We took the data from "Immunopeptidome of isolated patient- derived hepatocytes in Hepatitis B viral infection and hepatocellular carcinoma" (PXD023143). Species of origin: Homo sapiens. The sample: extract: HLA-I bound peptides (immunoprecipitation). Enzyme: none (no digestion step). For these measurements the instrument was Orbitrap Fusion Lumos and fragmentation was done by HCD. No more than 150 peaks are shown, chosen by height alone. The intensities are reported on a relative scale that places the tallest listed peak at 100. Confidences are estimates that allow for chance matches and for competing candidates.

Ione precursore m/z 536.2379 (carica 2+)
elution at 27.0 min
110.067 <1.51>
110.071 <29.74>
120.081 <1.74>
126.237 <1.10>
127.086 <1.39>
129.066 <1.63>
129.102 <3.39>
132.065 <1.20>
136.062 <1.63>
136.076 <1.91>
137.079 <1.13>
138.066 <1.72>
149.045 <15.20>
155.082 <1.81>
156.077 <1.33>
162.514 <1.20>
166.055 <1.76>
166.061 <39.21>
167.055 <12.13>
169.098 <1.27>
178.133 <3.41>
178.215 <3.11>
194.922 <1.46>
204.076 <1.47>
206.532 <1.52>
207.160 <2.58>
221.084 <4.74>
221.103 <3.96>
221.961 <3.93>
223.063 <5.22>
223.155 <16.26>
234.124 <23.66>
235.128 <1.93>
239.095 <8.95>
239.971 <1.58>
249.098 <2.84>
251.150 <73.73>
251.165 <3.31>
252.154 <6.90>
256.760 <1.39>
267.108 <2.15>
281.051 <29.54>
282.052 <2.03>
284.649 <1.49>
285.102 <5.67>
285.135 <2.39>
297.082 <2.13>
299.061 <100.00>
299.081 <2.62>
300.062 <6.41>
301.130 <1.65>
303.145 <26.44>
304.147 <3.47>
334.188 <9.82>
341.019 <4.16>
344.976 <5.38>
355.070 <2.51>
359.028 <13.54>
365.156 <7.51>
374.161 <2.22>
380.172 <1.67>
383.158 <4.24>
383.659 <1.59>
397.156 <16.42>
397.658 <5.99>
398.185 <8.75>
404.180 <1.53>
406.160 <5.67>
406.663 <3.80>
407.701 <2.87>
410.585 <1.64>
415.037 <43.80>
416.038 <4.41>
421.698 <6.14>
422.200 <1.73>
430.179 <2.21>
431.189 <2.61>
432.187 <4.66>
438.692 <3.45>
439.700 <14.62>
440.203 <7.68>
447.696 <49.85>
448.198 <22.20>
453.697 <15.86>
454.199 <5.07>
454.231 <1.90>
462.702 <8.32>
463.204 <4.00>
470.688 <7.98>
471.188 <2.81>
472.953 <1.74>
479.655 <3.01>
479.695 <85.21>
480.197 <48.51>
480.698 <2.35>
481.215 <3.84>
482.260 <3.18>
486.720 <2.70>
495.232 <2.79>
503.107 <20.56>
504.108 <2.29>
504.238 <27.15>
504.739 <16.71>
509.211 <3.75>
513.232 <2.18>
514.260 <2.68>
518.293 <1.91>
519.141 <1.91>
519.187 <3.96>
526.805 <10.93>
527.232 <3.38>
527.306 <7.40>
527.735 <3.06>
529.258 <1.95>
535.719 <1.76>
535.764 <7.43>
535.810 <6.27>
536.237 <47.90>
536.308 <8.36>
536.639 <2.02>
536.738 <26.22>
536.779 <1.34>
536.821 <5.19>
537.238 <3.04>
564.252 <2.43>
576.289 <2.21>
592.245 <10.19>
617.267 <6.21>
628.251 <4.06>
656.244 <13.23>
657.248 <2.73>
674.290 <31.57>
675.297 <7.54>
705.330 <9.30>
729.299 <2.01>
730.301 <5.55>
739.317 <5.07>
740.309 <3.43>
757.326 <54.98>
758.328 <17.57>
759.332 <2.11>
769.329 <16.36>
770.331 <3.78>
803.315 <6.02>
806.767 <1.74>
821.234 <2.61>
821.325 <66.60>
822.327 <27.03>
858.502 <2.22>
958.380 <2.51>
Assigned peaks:
- y2, 303.15
- y3, 432.19
- y5, 617.27
- y6, 674.29
- y7, 821.33
- y8, 958.38
- y8²⁺, 479.70
- b2, 251.15
- b3, 398.19
- b7, 769.33
- b8²⁺, 453.70
- y2-H2O, 285.14
- y7-CH4SO, 757.33
- y7-H2O, 803.32
- y8-CH4SO²⁺, 447.70
- y8-H2O²⁺, 470.69
- b3-CH4SO, 334.19
- b3-H2O, 380.17
- b6-CH4SO, 576.29
- b7-CH4SO, 705.33
- a2, 223.16
- prec-CH4SO²⁺, 504.24
- prec-H2O²⁺, 527.23
- prec²⁺, 536.24
- imm. H, 110.07
- imm. F, 120.08
- b2 isotope, 252.15
- y2 isotope, 304.15
- y8-CH4SO²⁺ isotope, 448.20
- b8²⁺ isotope, 454.20
- y8-H2O²⁺ isotope, 471.19
- y8²⁺ isotope, 480.20
- y8²⁺ 2nd isotope, 480.70
- prec-CH4SO²⁺ isotope, 504.74
- prec-H2O²⁺ isotope, 527.74
- prec²⁺ isotope, 536.74
- prec²⁺ 2nd isotope, 537.24
- y6 isotope, 675.30
- y7-CH4SO isotope, 758.33
- y7-CH4SO 2nd isotope, 759.33
- b7 isotope, 770.33
- y7 isotope, 822.33
Ranking:
1. IHM(ox)GGQEHF (0.99)
Mods: oxidation on M3
Molecular formula: C46H66N14O14S
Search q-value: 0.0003
Protein match: Aldehyde oxidase (AOX1, Q06278)
Protein's organism: Homo sapiens
Observed mass: 1070.461 Da
Residues whose order the peaks leave open: G5-Q6